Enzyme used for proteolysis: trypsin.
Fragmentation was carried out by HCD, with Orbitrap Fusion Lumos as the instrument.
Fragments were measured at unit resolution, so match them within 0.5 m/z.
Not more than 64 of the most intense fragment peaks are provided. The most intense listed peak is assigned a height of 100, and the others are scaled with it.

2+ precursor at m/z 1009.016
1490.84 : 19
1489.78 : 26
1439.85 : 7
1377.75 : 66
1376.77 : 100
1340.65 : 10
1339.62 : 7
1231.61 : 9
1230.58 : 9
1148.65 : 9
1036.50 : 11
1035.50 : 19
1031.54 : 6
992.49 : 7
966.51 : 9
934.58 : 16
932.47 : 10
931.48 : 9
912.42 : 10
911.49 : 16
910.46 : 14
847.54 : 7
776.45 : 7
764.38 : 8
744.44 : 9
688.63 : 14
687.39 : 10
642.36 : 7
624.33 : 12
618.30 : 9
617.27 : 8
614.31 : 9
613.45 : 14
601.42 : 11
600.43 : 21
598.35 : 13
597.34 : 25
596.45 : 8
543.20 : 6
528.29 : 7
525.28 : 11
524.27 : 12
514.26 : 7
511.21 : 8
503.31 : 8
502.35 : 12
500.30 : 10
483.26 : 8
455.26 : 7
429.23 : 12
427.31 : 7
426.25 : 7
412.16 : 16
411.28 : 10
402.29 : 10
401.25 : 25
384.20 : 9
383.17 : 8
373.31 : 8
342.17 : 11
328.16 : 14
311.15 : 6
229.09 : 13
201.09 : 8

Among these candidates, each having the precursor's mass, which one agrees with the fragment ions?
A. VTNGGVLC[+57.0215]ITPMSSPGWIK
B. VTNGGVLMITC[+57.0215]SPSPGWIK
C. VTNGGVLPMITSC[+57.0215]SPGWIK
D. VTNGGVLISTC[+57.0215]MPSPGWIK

Answer: C
Matched b and y fragment ions: 9 for A, 10 for B, 13 for C and 9 for D.

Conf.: very high
Fragment matches: 201.09 (b2+), 401.25 (a5+), 411.28 (b5-H2O+), 412.16 (b5-NH3+), 429.23 (b5+), 500.30 (a6+), 503.31 (y4+), 511.21 (b6-NH3+), 528.29 (b6+), 600.43 (y5+), 601.42 (y5+ isotope), 613.45 (a7+), 624.33 (b7-NH3+), 687.39 (y6+), 847.54 (y7+), 934.58 (y8+), 1035.50 (y9+), 1036.50 (y9+ isotope), 1148.65 (y10+), 1376.77 (y12+), 1377.75 (y12+ isotope), 1489.78 (y13+), 1490.84 (y13+ isotope)